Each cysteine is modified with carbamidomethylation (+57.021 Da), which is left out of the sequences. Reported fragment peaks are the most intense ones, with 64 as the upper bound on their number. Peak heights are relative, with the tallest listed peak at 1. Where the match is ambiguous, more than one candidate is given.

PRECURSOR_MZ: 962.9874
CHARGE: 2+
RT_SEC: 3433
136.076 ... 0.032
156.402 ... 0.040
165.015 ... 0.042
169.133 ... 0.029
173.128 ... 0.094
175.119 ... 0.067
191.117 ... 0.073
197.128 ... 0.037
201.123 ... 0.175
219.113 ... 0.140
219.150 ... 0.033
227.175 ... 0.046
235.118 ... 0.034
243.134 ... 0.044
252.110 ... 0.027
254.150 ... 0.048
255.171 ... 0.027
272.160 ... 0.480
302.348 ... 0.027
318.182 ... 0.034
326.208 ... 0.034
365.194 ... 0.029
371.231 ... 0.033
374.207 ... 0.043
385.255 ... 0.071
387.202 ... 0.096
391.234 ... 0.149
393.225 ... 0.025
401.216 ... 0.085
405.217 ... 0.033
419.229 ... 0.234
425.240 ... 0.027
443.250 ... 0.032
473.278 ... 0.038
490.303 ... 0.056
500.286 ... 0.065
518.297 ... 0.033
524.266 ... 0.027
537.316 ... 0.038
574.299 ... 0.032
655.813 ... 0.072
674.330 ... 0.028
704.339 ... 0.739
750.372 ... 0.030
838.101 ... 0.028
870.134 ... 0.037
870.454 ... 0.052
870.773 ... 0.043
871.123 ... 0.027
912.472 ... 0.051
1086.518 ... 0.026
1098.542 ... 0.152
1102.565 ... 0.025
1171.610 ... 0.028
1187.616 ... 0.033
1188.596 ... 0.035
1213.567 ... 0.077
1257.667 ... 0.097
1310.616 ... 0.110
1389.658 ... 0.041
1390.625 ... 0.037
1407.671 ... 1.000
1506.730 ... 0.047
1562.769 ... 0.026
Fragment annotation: y(1) = 175.119 | y(3) = 393.225 | y(4) = 524.266 | y(7) = 912.472 | y(9) = 1098.542 | y(10) = 1213.567 | y(11) = 1310.616 | y(11)^2 = 655.813 | y(12) = 1407.671 | y(12)^2 = 704.339 | y(13) = 1506.730 | b(2) = 201.123 | b(3) = 272.160 | b(4) = 419.229 | b(5) = 518.297 | y(12)-H2O = 1389.658 | b(3)-H2O = 254.150 | b(4)-H2O = 401.216 | b(5)-H2O = 500.286 | a(2) = 173.128 | a(4) = 391.234 | a(5) = 490.303 | int(VP-CO) = 169.133 | int(AF-CO) = 191.117 | int(VP) = 197.128 | int(AF) = 219.113 | int(AFV) = 318.182
Peptide: SIAFVPPDGEFQLMAFR
Match confidence: firm
Alternative assignments: nothing close
Mass error: +2.6 ppm; Explained intensity: 75%; Backbone bonds with an ion: 11 of 16; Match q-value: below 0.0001; Source protein: Clathrin associated adaptor complex/ mu2 subunit/ C-terminal domain protein (QR46_2108, A0A132NUX3); Protein's organism: Giardia duodenalis; Precursor neutral mass: 1923.960 Da; Residues whose order the peaks leave open: S1-I2, G9-E10, F11-L13, A15-F16

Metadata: organism=Giardia duodenalis assemblage B. Conditions of this sample: strain: WBC6; material: trophozoites; genotype: wild type (untransfected); medium: modified TYI-S-33. The proteins underwent trypsin digestion. MS instrument: Q Exactive HF | fragmentation: HCD.